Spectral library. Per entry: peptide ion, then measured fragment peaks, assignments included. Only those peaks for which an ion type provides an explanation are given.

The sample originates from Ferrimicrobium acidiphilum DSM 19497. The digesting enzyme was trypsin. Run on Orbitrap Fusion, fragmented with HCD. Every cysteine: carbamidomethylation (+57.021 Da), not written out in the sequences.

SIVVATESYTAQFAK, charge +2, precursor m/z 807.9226
• [1216.586, 100] "y11+"
• [1145.550, 90] "y10+"
• [300.192, 59] "b3+"
• [1315.655, 58] "y12+"
• [915.459, 51] "y8+"
• [1044.502, 36] "y9+"
• [201.123, 34] "b2+"
• [399.261, 26] "b4+"
• [173.128, 23] "a2+"
• [828.430, 18] "y7+"
• [665.364, 16] "y6+"
• [1414.719, 16] "y13+"
• [1198.579, 14] "y11-H2O+"
• [365.220, 14] "y3+"
• [649.325, 10] "y12-H2O++"
• [470.297, 10] "b5+"
• [493.282, 9] "y4+"
• [371.229, 8] "int(VVAT)"
• [1199.566, 8] "y11-NH3+"
• [1297.637, 8] "y12-H2O+"
• [1127.545, 7] "y10-H2O+"
• [564.314, 7] "y5+"
• [171.149, 7] "int(VV-CO)"
• [682.383, 6] "b7-H2O+"
• [199.145, 6] "int(VV)"
• [452.287, 6] "b5-H2O+"
• [1128.522, 5] "y10-NH3+"
• [147.113, 4] "y1+"
• [282.182, 4] "b3-H2O+"
• [599.795, 4] "y11-H2O++"
• [442.305, 3] "a5+"
• [218.148, 3] "y2+"
Confidence: 99%

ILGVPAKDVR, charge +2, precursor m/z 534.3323
• [685.403, 100] "y6+"
• [284.196, 40] "b3+"
• [841.496, 37] "y8+"
• [274.186, 32] "y2+"
• [794.474, 23] "b8+"
• [421.251, 19] "y8++"
• [954.572, 16] "y9+"
Confidence: 99%

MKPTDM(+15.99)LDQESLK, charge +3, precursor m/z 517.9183
• [719.360, 100] "y6+"
• [646.809, 65] "y11++"
• [711.357, 62] "y12++ iso1"
• [832.442, 45] "y7+"
• [604.331, 40] "y5+"
• [710.857, 39] "y12++"
• [614.808, 28] "y11-CH4SO++"
• [720.318, 23] "b6+"
• [587.302, 19] "y5-NH3+"
• [260.145, 18] "b2+"
• [147.113, 18] "y1+"
• [702.349, 15] "y12-NH3++"
• [461.172, 15] "int(PTDM(+15.99))"
• [1094.502, 14] "y9+"
Confidence: 99%

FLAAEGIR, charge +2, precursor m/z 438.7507
• [616.342, 100] "y6+"
• [233.164, 49] "a2+"
• [120.080, 45] "imm(F)"
• [545.304, 22] "y5+"
• [729.424, 17] "y7+"
• [261.160, 14] "b2+"
• [345.224, 10] "y3+"
• [474.268, 9] "y4+"
• [175.119, 7] "y1+"
• [329.145, 3] "int(AAEG)"
• [328.193, 2] "y3-NH3+"
Confidence: 99%